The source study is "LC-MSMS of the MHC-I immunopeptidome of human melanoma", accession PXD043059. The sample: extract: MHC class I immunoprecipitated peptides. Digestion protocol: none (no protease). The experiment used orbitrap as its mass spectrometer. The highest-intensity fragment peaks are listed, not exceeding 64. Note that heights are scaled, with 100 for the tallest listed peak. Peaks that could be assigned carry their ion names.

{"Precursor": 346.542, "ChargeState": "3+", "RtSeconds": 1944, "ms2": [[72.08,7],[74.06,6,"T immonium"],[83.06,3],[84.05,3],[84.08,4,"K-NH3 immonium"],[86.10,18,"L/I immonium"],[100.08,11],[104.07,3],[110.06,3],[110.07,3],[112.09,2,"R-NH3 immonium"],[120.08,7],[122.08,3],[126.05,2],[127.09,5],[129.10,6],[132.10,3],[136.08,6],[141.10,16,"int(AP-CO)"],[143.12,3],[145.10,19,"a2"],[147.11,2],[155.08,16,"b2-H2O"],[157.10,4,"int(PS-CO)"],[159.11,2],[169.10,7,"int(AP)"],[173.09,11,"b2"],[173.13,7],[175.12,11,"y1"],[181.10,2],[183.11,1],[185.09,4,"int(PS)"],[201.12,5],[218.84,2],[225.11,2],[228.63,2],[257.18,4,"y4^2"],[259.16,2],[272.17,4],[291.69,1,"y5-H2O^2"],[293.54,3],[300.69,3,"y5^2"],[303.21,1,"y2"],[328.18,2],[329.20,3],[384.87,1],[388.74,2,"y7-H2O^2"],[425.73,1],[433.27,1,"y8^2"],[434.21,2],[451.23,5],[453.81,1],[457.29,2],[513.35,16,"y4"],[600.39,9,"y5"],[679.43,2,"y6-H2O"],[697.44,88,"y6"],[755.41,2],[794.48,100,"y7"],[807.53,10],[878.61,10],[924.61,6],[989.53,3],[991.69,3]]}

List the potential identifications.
{"ATAPPSPLKR": 0.99}

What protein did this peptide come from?
Ras-responsive element-binding protein 1 (RREB1, Q92766), residues 156 to 165.

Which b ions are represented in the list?
b2.

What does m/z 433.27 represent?
The identity of the m/z 433.27 peak is y8^2: the last 8 residues (APPSPLKR), charge 2+.